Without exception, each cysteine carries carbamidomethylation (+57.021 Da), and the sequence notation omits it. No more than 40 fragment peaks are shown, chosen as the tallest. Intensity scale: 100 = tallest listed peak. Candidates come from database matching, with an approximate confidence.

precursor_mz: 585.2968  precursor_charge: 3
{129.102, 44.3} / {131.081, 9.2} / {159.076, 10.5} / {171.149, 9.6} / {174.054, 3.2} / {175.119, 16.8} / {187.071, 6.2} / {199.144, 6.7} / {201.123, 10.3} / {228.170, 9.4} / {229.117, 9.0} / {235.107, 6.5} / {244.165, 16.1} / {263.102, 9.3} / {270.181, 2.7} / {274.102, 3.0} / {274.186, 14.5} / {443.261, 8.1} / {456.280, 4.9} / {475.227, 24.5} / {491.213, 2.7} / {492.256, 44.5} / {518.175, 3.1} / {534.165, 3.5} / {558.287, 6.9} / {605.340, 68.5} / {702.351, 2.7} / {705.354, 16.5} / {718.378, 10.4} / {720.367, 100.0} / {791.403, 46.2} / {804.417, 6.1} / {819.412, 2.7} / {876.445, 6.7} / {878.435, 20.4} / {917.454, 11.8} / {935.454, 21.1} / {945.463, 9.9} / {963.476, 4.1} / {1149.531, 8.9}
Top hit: VKLDFDTGSADLW[+31.9898]VR
Confidence in the match: 85%
Alternative assignments: KVLDFDTGSADLW[+31.9898]VR (prob. 5%)
Mods: dioxidation on W13
Chemical formula: C78H120N20O26
Theoretical neutral mass: 1752.8683 Da
Precursor error: +0.2 ppm
Cleavages seen: 11 of 14
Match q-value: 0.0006
From protein: Peptidase A1 domain-containing protein (SMACR_07843, A0A8S8ZLD4)
Location: 130-144
Precursor neutral mass: 1752.869 Da
Peak assignments for the first candidate:
ion	m/z
y1 +R	175.119
y2 +V	274.186
y3 +W[+31.9898]	492.256
y4 +L	605.340
y5 +D	720.367
y6 +A	791.403
y7 +S	878.435
y8 +G	935.454
b2 +VK	228.170
b4 +LD	456.280
b6 +FD	718.378
b7 +T	819.412
b8 +G	876.445
b9 +S	963.476
b11 +AD	1149.531
y3-NH3	475.227
y5-H2O	702.351
y8-H2O	917.454
b9-H2O	945.463
TG-CO internal	131.081
TG internal	159.076
AD internal	187.071
LD-CO internal	201.123
LD internal	229.117
DF-CO internal	235.107
DF internal	263.102
DTG internal	274.102
LDFD internal	491.213

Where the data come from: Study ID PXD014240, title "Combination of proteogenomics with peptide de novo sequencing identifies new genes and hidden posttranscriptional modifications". The sample derives from Sordaria macrospora. Sample conditions: strain: R19027 (wild type); genotype: wild type; genome: PRJNA391581; material: mycelium; time: 7 days; medium: BMM liquid medium; method: trypsin digestion, pH 8. Cleaved with trypsin.